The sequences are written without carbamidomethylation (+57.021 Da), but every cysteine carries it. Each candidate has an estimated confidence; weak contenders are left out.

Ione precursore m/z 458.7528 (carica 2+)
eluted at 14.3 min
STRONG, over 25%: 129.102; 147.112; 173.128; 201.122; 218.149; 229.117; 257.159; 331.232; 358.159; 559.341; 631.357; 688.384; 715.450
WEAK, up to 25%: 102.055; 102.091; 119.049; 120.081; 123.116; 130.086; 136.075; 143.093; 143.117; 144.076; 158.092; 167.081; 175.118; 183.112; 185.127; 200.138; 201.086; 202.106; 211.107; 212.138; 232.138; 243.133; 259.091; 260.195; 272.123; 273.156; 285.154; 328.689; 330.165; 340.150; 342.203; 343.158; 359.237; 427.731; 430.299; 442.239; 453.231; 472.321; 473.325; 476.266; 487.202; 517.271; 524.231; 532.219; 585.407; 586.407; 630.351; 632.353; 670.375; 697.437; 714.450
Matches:
1) [Formyl]-TVEEVLAK, very likely
Modifications: formylation on the N-terminus
Molecular formula: C40H69N9O15
Monoisotopic mass: 915.4913 Da
Precursor error: -0.3 ppm
Explained intensity: 42%
Cleavages seen: 6 of 7
From protein: Major vault protein alpha (mvpA, P34118)
Residues: 419-426
Measured neutral mass: 915.491 Da
Peak labels:
m/z 147.112: y1
m/z 218.149: y2
m/z 331.232: y3
m/z 430.299: y4
m/z 559.341: y5
m/z 688.384: y6
m/z 229.117: b2
m/z 358.159: b3
m/z 487.202: b4
m/z 129.102: y1-H2O
m/z 130.086: y1-NH3
m/z 200.138: y2-H2O
m/z 670.375: y6-H2O
m/z 211.107: b2-H2O
m/z 340.150: b3-H2O
m/z 102.055: a1
m/z 201.122: a2
m/z 330.165: a3
m/z 342.203: int(EVL)

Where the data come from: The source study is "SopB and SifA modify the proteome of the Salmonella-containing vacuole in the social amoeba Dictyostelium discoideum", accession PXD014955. Species listed for the study: Dictyostelium discoideum and Salmonella enterica subsp. enterica serovar Typhimurium str. 14028S. Sample conditions: fraction: gel slice 3. Digest: trypsin. These are HCD spectra acquired on Q Exactive.